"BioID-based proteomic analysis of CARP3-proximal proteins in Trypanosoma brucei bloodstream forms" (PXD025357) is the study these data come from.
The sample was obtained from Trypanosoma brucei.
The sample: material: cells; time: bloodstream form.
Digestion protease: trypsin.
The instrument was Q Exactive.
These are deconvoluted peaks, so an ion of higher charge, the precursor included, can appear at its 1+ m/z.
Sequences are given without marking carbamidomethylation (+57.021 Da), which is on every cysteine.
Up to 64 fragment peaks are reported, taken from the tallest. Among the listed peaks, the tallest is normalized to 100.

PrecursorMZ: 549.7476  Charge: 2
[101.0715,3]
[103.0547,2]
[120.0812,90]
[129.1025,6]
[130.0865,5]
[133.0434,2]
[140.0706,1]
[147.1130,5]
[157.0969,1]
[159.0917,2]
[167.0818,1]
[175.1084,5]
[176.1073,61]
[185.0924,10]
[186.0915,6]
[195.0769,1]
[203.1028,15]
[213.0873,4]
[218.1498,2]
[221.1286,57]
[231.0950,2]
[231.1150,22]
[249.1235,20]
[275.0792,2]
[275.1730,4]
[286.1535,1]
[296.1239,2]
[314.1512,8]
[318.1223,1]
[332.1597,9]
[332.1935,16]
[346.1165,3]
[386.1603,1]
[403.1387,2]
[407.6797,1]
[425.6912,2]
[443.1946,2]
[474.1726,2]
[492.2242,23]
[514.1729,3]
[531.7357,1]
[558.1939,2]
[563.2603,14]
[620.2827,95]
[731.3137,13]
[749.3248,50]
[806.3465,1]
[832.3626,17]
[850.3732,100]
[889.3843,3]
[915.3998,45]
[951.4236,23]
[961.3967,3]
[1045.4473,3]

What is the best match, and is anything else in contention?
FTTEGACGGAK
Posterior probability: 0.99
Close rivals: n/a

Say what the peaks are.
850.3732 (y9); 620.2827 (y7); 120.0812 (immonium F); 221.1286 (a2); 749.3248 (y8); 492.2242 (y5); 951.4236 (y10); 231.1150 (b2-H2O); 249.1235 (b2); 832.3626 (y9-H2O); 332.1935 (y4); 203.1028 (internal TT); 563.2603 (y6); 731.3137 (y8-H2O); 185.0924 (internal TT-H2O); 332.1597 (b3-H2O); 129.1025 (y1-H2O); 147.1130 (y1); 130.0865 (y1-NH3); 175.1084 (internal TT-CO); 275.1730 (y3); 346.1165 (internal GACG); 275.0792 (internal CGG); 425.6912 (y9++); 218.1498 (y2); 133.0434 (immonium C(cam))

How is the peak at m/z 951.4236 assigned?
The peak at m/z 951.4236 belongs to y10, i.e. the last 10 residues (TTEGACGGAK), charge 1+.